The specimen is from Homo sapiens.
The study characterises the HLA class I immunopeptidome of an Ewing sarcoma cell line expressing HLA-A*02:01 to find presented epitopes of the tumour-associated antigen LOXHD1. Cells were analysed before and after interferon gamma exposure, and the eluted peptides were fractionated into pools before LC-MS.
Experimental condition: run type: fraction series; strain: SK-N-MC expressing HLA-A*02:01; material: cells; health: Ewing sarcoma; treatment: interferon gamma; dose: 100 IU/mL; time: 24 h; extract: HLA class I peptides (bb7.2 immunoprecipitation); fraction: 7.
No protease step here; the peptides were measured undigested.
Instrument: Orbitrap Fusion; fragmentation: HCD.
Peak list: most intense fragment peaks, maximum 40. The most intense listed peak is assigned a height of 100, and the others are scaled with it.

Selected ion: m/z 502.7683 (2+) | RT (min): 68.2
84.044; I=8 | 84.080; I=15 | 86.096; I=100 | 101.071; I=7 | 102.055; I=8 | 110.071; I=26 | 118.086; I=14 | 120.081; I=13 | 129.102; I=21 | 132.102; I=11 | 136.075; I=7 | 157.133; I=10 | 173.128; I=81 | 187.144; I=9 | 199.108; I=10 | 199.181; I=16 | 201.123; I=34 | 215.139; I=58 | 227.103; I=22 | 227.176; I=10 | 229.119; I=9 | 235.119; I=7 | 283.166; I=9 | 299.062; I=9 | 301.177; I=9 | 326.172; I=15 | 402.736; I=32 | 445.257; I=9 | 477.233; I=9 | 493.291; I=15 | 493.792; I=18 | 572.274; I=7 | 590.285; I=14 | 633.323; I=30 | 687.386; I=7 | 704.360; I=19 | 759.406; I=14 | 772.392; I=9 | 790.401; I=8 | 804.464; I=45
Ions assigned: 118.086 y(1), 215.139 y(2), 201.123 b(2), 790.401 b(7), 772.392 b(7)-H2O, 173.128 a(2), 326.172 internal VPE, 590.285 internal PEVYT, 84.044 imm. E-H2O, 102.055 imm. E, 136.075 imm. Y
First choice: TVPEVYTPV (probable, 90%)
Modifications: none | Calculated monoisotopic mass: 1003.5226 Da | Precursor error: -0.6 ppm | Explained intensity: 33% | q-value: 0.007 | Protein match: DNA-dependent protein kinase catalytic subunit (PRKDC, P78527) | Protein positions: 426-434